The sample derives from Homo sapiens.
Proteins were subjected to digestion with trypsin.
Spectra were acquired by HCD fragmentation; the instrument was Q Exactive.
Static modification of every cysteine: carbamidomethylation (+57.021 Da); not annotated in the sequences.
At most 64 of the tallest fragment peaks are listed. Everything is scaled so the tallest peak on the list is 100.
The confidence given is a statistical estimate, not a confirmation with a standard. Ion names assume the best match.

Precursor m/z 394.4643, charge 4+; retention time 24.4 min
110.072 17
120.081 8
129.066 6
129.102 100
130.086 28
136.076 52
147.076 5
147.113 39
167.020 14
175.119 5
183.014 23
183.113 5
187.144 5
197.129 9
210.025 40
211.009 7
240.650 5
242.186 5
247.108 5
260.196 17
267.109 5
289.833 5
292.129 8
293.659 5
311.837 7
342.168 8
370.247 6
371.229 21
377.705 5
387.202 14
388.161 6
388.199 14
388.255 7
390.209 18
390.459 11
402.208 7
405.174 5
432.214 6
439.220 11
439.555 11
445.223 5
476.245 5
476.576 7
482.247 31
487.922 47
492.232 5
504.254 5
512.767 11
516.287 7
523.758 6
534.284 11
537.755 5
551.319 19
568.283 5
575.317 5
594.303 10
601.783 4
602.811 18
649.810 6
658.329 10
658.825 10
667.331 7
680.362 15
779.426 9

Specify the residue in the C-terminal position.
K, lysine.

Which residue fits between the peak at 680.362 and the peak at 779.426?
The residue matching the gap of 99.064 is valine (V), residue mass 99.068.

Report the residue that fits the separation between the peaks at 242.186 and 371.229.
The spacing of 129.043 matches glutamate (E), whose residue mass is 129.043.

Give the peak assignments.
147.11	y1 +K
260.20	y2 +I
388.26	y3 +Q
551.32	y4 +Y
680.36	y5 +E
779.43	y6 +V
534.28	y8++ +CK
602.81	y9++ +H
402.21	y9+++
667.33	y10++ +E
445.22	y10+++
487.92	y11+++ +K
242.19	b2 +LK
371.23	b3 +E
512.77	b8++
594.30	b9++ +Y
658.33	b10++ +Q
439.22	b10+++
129.10	y1-H2O
130.09	y1-NH3
370.25	y3-H2O
658.83	y10-NH3++
504.25	b8-NH3++
649.81	b10-NH3++
390.21	precursor-NH3++++
267.11	int. EH
292.13	int. YQ
388.20	int. CKV
110.07	Imm-H
136.08	Imm-Y
390.46	precursor-NH3++++ iso1
439.56	b10+++ iso1

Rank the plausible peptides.
#1 LKEHCKVEYQIK (99%)